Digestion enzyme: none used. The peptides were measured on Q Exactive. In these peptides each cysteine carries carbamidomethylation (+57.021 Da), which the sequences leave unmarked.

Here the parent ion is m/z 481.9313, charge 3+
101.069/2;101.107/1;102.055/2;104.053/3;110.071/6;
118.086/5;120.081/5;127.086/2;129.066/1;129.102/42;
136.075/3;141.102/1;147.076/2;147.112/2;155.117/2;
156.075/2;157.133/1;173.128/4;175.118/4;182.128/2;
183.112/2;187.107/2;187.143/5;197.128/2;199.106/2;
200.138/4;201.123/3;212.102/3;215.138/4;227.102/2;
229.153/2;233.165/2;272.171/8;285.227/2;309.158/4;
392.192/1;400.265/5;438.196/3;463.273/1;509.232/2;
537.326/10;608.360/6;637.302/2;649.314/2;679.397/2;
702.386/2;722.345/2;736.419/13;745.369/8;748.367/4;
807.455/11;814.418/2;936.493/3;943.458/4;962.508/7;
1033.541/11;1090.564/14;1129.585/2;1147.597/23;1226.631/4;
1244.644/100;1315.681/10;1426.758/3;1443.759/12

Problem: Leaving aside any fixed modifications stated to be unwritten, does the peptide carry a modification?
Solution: Nope.

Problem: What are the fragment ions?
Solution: 175.118 is y1; 272.171 is y2; 400.265 is y3; 537.326 is y4; 608.360 is y5; 679.397 is y6; 736.419 is y7; 807.455 is y8; 936.493 is y9; 1033.541 is y10; 1090.564 is y11; 1147.597 is y12; 1244.644 is y13; 1315.681 is y14; 200.138 is b2; 1129.585 is y12-H2O; 1226.631 is y13-H2O; 182.128 is b2-H2O; 183.112 is b2-NH3; 101.107 is a1; 129.066 is internal AG; 199.106 is internal PE-CO; 212.102 is internal PGG; 227.102 is internal PE; 438.196 is internal PGGPE; 509.232 is internal PGGPEA; 102.055 is Imm-E; 110.071 is Imm-H

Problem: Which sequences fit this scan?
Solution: KAPGGPEAGAAHKPR - very high, 99%

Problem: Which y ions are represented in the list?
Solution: y1, y2, y3, y4, y5, y6, y7, y8, y9, y10, y11, y12, y13 and y14.